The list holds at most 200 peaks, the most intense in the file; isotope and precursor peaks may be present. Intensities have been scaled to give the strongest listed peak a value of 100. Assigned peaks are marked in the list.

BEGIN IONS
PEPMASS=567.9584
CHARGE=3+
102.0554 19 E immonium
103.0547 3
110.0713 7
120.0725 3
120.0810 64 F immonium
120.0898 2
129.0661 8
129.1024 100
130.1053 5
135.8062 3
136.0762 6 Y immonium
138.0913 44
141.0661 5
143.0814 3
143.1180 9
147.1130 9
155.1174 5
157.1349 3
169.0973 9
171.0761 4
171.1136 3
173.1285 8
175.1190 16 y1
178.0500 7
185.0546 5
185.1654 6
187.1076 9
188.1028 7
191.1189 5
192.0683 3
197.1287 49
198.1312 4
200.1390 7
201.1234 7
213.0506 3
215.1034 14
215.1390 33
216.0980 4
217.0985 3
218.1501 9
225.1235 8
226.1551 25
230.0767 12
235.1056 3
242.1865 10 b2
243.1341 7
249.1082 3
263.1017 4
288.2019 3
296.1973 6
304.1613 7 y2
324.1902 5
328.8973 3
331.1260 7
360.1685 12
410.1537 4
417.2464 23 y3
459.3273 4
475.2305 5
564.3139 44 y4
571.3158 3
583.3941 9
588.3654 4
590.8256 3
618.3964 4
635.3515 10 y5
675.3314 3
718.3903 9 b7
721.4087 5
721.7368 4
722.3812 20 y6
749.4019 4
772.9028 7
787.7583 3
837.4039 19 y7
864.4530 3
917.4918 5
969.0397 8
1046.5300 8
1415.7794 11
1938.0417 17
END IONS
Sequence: IKYNGAAFDSAFIER (high)
Mods: none
Chemical formula: C78H116N20O23
Calculated mass: 1700.8522 Da
Bonds covered: 9 of 14
Source protein: Surfactin synthase subunit 2 (srfAB, Q04747)
Species: Bacillus subtilis
Measured neutral mass: 1700.853 Da

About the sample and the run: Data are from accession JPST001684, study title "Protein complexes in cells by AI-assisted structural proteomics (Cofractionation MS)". The sample material stems from Bacillus subtilis subsp. subtilis str. 168. Conditions of this sample: strain: 168. The digestion used trypsin. Measurements were performed with Q Exactive as the instrument.